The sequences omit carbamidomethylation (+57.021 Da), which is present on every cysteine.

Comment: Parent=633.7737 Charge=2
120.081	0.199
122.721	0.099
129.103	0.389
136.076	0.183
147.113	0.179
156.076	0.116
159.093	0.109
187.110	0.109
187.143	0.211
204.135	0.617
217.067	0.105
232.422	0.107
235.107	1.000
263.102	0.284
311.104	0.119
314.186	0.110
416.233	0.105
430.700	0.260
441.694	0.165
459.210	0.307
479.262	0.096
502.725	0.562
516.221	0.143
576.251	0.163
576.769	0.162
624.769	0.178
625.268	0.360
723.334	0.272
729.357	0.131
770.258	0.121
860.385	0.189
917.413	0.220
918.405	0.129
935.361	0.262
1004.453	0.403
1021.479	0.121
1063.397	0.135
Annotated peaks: 147.11 [y1+], 204.14 [y2+], 479.26 [y4+], 723.33 [y6+], 860.39 [y7+], 430.70 [y7++], 917.41 [y8+], 459.21 [y8++], 1004.45 [y9+], 502.73 [y9++], 576.25 [y10++], 263.10 [b2+], 935.36 [b8+], 1063.40 [b9+], 129.10 [y1-H2O+], 187.11 [y2-NH3+], 235.11 [a2+], 624.77 [prec-H2O++], 625.27 [prec-NH3++], 120.08 [F immonium]
Sequence: DFSGHDEFQGK
Chance of being right: 99%
Modified residues: none
Elemental formula: C55H75N15O20
Calculated monoisotopic mass: 1265.5313 Da
Precursor error: +1.2 ppm
Matched intensity: 73%
Bond coverage: 9 of 10
Protein: Carboxypeptidase (AO090012000706, Q2UC77)
Position in protein: 411-421
Organism: Aspergillus oryzae
Neutral mass: 1265.533 Da
Cleavage: one end was not made by the enzyme
Order not shown by the fragments: D6-E7

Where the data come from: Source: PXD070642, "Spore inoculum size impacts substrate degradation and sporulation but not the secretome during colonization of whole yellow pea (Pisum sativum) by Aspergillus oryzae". Species listed for the study: Lathyrus oleraceus and Aspergillus oryzae RIB40. Recorded for this sample: material: aqueous extract of colonized pea; time: 7 days; medium: whole yellow pea (solid-state fermentation). Proteins were subjected to digestion with trypsin. The instrument was Orbitrap Exploris 480.